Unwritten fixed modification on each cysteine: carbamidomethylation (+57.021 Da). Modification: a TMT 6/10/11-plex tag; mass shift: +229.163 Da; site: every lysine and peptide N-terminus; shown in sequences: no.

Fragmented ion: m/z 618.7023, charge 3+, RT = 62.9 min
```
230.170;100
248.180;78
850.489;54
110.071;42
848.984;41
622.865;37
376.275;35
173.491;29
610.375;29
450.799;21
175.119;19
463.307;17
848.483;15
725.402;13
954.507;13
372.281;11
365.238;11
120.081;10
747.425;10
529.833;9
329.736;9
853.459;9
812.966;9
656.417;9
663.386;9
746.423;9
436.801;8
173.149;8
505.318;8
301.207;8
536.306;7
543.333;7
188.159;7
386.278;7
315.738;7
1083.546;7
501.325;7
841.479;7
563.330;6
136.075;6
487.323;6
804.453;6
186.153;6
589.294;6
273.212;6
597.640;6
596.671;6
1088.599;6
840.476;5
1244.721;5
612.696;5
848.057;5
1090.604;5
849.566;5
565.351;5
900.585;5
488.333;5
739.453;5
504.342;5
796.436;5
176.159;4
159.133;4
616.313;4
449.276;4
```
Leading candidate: AKIETGADFSK (firm)
Mods: only the fixed ones | Molecular formula: C75[13C]12H143N16[15N]3O24 | Calculated monoisotopic mass: 1853.0867 Da | Backbone bonds with an ion: 10 of 10 | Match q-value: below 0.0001 | Order not shown by the fragments: none
Labelled peaks: immonium F 120.08, tag ion 230.17, a1 273.21, b1 301.21, b2++ 329.74, y1 376.28, b3++ 386.28, b4++ 450.80, y2 463.31, b5++ 501.33, b6++ 529.83, b7++ 565.35, y3 610.38, p-H2O+++ 612.70, b8++ 622.87, y4 725.40, y5 796.44, y6 853.46, b4 900.59, y7 954.51, y8 1083.55, b8 1244.72

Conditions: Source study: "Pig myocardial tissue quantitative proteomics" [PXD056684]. Taxon: Sus scrofa domesticus. Sample conditions: strain: Large White; material: myocardial tissue. The protease used was trypsin. The mass spectrometer used was Orbitrap Fusion, with HCD as the fragmentation method.